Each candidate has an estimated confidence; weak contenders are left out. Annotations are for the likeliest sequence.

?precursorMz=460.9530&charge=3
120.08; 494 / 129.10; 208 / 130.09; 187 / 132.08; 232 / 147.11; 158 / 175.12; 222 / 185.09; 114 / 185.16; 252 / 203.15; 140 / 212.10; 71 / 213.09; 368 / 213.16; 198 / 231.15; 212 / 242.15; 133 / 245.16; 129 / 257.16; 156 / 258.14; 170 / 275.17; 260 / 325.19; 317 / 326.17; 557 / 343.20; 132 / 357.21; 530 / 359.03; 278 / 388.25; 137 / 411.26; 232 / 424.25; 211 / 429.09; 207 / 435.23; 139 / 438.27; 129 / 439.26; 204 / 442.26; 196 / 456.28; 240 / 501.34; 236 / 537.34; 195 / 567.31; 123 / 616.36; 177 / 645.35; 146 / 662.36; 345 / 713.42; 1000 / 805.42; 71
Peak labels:
mz,ion
713.42,y_6
326.17,LPD internal
357.21,y_6++
213.09,PD internal
275.17,y_2
185.16,a_2
501.34,y_4
424.25,b_5-H2O
129.10,y_1-H2O
439.26,LLPD internal
213.16,b_2
442.26,b_5
537.34,b_6-H2O
130.09,y_1-NH3
616.36,y_5
258.14,y_2-NH3
147.11,y_1
257.16,y_2-H2O
388.25,y_3
242.15,IQ internal
343.20,LGAT internal
567.31,PDLIQ internal
185.09,PD-CO internal
Potential peptides:
#1 VLGATLLPDLIQK (0.99)
Modified residues: none | Formula: C64H113N15O18 | Theoretical neutral mass: 1379.8388 Da | Precursor error: -1.2 ppm | Share of listed intensity explained: 62% | Bonds covered: 8 of 12 | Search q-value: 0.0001 | Taxon: Homo sapiens | Precursor neutral mass: 1379.837 Da | Stretches of unproven order: V1-L2, G3-T5

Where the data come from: The sample was obtained from Homo sapiens. Conditions of this sample: material: brain tissue, Brodmann area 39; extract: sarkosyl-insoluble fraction; clinical group: progressive supranuclear palsy. The enzyme used for digestion was trypsin. Fragment spectra were generated by HCD and measured on Q Exactive HF.